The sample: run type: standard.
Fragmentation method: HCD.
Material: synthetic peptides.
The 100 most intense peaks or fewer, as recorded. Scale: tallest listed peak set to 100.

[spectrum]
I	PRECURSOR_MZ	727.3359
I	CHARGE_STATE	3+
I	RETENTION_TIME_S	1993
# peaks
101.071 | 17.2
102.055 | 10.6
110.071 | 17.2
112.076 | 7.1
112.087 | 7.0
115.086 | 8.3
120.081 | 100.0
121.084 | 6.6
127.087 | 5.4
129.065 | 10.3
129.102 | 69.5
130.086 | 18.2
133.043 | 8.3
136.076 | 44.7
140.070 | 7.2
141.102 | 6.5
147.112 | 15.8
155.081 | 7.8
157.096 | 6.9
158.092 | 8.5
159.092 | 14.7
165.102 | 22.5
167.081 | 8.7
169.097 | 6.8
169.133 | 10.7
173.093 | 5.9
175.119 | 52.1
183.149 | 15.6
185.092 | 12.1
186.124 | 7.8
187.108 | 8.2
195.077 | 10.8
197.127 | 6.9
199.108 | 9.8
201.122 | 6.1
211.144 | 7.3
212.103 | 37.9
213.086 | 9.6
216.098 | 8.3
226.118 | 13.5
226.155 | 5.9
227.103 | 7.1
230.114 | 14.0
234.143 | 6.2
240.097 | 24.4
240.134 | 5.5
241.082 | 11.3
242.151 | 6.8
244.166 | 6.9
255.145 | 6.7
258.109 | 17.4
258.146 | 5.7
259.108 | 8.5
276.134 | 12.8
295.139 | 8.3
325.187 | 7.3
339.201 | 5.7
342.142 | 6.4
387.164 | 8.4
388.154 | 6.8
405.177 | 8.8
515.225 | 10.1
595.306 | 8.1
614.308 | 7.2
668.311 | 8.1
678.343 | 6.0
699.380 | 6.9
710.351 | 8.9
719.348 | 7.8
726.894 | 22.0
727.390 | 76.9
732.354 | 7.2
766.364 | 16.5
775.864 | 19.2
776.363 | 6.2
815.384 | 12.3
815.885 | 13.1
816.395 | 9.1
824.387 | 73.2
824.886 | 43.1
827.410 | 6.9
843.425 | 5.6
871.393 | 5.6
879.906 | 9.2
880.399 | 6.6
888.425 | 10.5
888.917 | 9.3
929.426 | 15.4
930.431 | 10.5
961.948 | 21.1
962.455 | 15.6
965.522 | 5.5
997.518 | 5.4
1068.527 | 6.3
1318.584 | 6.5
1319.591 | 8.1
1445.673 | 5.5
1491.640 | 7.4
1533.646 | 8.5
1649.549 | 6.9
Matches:
#1 QEFQPSQSYRYGNWYAR (prob. 0.99)
Modifications: none; Theoretical neutral mass: 2178.9872 Da; Mass error: -0.6 ppm; Share of listed intensity explained: 54%; Bonds covered: 10 of 16; Measured neutral mass: 2178.986 Da; Stretches of unproven order: Q1-E2, S8-R10, G12-N13, W14-A16
Fragment assignments: y1 at 175.119 | y4 at 595.306 | y6 at 766.364 | y7 at 929.426 | y10^2 at 668.311 | y11^2 at 732.354 | y12^2 at 775.864 | y13^2 at 824.387 | y14^2 at 888.425 | y15^2 at 961.948 | b2 at 258.109 | b3 at 405.177 | y1-NH3 at 158.092 | y10-NH3 at 1318.584 | y11-H2O at 1445.673 | y13-H2O^2 at 815.384 | y14-NH3^2 at 879.906 | b2-H2O at 240.097 | b2-NH3 at 241.082 | b3-H2O at 387.164 | b3-NH3 at 388.154 | b4-H2O at 515.225 | a1 at 101.071 | a2 at 230.114 | int PS-CO at 157.096 | int PS-H2O at 167.081 | int PS at 185.092 | int SQ at 216.098 | int QP at 226.118 | int FQ at 276.134 | int PSQSYR at 719.348 | imm E at 102.055 | imm R-NH3 at 112.087 | imm F at 120.081 | imm Y at 136.076 | imm W at 159.092 | imm F+i at 121.084 | y12^2+i at 776.363 | y13-H2O^2+i at 815.885 | y13^2+i at 824.886 | y14-NH3^2+i at 880.399 | y7+i at 930.431 | y15^2+i at 962.455 | y10-NH3+i at 1319.591